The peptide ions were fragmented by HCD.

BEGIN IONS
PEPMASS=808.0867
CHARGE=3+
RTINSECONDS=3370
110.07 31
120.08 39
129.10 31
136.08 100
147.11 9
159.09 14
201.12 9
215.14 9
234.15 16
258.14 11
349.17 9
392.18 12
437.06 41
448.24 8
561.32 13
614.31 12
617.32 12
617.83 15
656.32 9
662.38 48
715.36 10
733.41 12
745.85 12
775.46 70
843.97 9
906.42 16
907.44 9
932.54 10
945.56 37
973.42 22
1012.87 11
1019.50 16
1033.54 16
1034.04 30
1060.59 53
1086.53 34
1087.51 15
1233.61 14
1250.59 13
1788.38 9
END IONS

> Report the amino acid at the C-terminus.
Lysine, K.

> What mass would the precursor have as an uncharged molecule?
From (m/z − 1.00728) × 3 we get 2421.238 Da.

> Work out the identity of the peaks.
  136.08 imm(Y)
  775.46 y7
  1060.59 y10
  662.38 y6
  945.56 y9
  1086.53 b10
  129.10 y1-H2O
  973.42 b9
  234.15 y2
  159.09 imm(W)
  561.32 y5
  392.18 int(DIY)
  258.14 int(LGS)
  349.17 y3
  215.14 int(IT)
  147.11 y1
  448.24 y4

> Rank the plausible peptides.
#1 WVDAELGSDIYLDGIITIVDSK (almost certain)

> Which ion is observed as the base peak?
The annotation at m/z 136.08 is imm(Y), which stands for the immonium ion of tyrosine.

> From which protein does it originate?
Zinc-regulated GTPase metalloprotein activator 1E (ZNG1E, Q5RIA9), residues 151 to 172; the same sequence is also encoded elsewhere (other genes: 4).